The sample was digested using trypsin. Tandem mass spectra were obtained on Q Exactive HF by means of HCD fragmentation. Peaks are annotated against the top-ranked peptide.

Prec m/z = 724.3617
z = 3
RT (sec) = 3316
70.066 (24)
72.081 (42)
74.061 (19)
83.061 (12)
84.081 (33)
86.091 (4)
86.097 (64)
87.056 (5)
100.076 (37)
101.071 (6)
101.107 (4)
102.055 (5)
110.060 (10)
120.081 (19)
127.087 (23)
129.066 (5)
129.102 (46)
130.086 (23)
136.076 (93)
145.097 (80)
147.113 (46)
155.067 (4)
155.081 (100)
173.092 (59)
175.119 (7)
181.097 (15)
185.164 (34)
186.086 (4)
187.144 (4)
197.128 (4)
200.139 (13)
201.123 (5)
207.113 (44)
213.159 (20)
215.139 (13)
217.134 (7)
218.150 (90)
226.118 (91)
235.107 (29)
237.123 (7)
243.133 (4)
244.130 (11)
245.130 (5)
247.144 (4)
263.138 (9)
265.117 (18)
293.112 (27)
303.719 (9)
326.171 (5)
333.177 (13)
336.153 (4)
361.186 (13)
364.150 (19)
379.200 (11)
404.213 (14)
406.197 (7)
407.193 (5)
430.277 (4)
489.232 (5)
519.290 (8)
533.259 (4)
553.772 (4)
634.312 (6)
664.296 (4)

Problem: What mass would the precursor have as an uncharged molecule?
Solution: Result 2170.063 Da; calc: (m/z − 1.00728) × 3.

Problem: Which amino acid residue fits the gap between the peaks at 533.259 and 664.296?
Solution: The residue mass of methionine (M) is 131.040, which matches the gap of 131.037.

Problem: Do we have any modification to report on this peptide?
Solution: Nope.

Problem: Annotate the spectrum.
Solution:
| m/z | ion |
|---|---|
| 147.113 | y_1 |
| 74.061 | y_1++ |
| 218.150 | y_2 |
| 333.177 | y_3 |
| 404.213 | y_4 |
| 533.259 | y_5 |
| 664.296 | y_6 |
| 173.092 | b_2 |
| 244.130 | b_3 |
| 407.193 | b_4 |
| 129.102 | y_1-H2O |
| 130.086 | y_1-NH3 |
| 200.139 | y_2-H2O |
| 201.123 | y_2-NH3 |
| 155.081 | b_2-H2O |
| 226.118 | b_3-H2O |
| 145.097 | a_2 |
| 379.200 | a_4 |
| 187.144 | int. LT-CO |
| 197.128 | int. LT-H2O |
| 207.113 | int. AY-CO |
| 215.139 | int. LT |
| 235.107 | int. AY |
| 237.123 | int. TY-CO |
| 243.133 | int. EL |
| 265.117 | int. TY |
| 293.112 | int. YE |
| 336.153 | int. TAY |
| 364.150 | int. AYE |
| 406.197 | int. YEL |
| 70.066 | imm(P) |
| 84.081 | imm(K-NH3) |
| 86.097 | imm(L/I) |
| 101.107 | imm(K) |
| 102.055 | imm(E) |
| 136.076 | imm(Y) |

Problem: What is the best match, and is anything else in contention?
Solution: ATAYELTYIIRPDMEADAK (0.99)

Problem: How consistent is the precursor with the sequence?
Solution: Compared with the calculated m/z (724.3612), the error amounts to +0.8 ppm.

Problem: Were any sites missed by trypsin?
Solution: Zero.

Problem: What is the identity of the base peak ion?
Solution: The identity of the m/z 155.081 peak is b_2-H2O: the first 2 residues (AT), charge 1+ after loss of water.

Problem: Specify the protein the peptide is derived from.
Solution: Small ribosomal subunit protein bS6 (rpsF, A0A3F3HGK6), residues 2 to 20.